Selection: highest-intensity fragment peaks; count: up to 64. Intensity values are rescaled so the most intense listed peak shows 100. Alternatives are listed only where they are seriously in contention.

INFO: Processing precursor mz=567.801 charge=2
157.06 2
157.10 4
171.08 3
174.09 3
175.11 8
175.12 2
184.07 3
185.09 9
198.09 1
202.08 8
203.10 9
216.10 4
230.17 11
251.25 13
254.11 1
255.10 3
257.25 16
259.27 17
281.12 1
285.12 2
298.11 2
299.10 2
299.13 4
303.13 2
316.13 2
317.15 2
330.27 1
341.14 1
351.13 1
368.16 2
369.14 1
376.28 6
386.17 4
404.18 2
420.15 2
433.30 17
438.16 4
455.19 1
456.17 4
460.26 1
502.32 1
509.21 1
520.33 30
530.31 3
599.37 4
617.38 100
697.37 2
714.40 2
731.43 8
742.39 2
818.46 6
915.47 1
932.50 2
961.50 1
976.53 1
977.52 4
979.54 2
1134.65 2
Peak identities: 376.28 = y1 +K(tmt), 433.30 = y2 +G, 520.33 = y3 +S, 617.38 = y4 +P, 731.43 = y5 +N, 818.46 = y6 +S, 932.50 = y7 +N, 203.10 = b2 +TT, 317.15 = b3 +N, 404.18 = b4 +S, 502.32 = y3-H2O, 599.37 = y4-H2O, 714.40 = y5-NH3, 915.47 = y7-NH3, 185.09 = b2-H2O, 299.13 = b3-H2O, 386.17 = b4-H2O, 175.11 = a2, 174.09 = int NS-CO, 184.07 = int NS-H2O, 198.09 = int TN-H2O, 202.08 = int NS, 216.10 = int TN, 285.12 = int TNS-H2O, 298.11 = int NSN-H2O, 303.13 = int TNS, 316.13 = int NSN, 230.17 = tag ion
Possible peptides:
1. TTNSNPSGK(tmt), very high
PTMs: a TMT 6/10/11-plex tag on K9 | Calculated monoisotopic mass: 1133.5880 Da | Explained intensity: 72% | Bonds covered: 7 of 8 | Order not fixed by the main ion series: none

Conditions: Species of origin: Mytilus galloprovincialis. For digestion, trypsin was used. The spectra were recorded on LTQ Orbitrap Elite.